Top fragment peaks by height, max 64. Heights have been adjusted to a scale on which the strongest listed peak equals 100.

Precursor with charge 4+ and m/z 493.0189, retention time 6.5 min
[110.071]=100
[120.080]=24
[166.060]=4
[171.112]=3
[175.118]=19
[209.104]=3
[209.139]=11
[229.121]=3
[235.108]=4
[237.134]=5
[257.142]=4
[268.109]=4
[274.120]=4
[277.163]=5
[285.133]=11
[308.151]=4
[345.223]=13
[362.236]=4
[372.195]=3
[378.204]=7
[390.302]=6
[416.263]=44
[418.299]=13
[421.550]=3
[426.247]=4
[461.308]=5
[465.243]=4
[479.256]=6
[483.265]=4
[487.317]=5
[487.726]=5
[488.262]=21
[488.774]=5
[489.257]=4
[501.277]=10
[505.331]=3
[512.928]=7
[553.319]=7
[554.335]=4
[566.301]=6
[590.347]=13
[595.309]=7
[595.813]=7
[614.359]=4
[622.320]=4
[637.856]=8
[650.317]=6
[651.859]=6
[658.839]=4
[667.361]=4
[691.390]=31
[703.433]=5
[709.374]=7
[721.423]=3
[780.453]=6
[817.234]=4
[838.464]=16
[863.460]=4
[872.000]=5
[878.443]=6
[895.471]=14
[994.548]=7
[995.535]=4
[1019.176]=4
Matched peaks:
ion	m/z
immonium H	110.071
immonium F	120.080
internal-AV	171.112
y1	175.118
internal-HA	209.104
internal-HV-CO	209.139
internal-HV	237.134
y5++	277.163
internal-FH	285.133
y3	345.223
a1	390.302
y4	416.263
b1	418.299
y12+++	465.243
b6-H2O++	479.256
b2-H2O	487.317
b6++	488.262
y9-H2O++	488.774
y9-NH3++	489.257
b2	505.331
y5	553.319
y10++	566.301
b8++	595.309
b8++ M+1	595.813
b9++	651.859
y6	667.361
b4	691.390
y7	780.453
b5	838.464
y8-NH3	878.443
y8	895.471
y9	994.548
Rank 1: [+304.2071]-ISADFHVDLNHAAVR (99%)
Modified residues: a TMTpro tag on the N-terminus
Precursor mass error: -1.9 ppm
Explained intensity: 73%
Bond coverage: 13 of 14
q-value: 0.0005

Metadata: The sample material stems from Homo sapiens. Sample conditions: run type: fraction series; material: spinal cord tissue; extract: high-pH reversed-phase peptide fraction; fraction: 86. Protease for the digest: trypsin. The measurements used Orbitrap Astral as the mass spectrometer and HCD for fragmentation.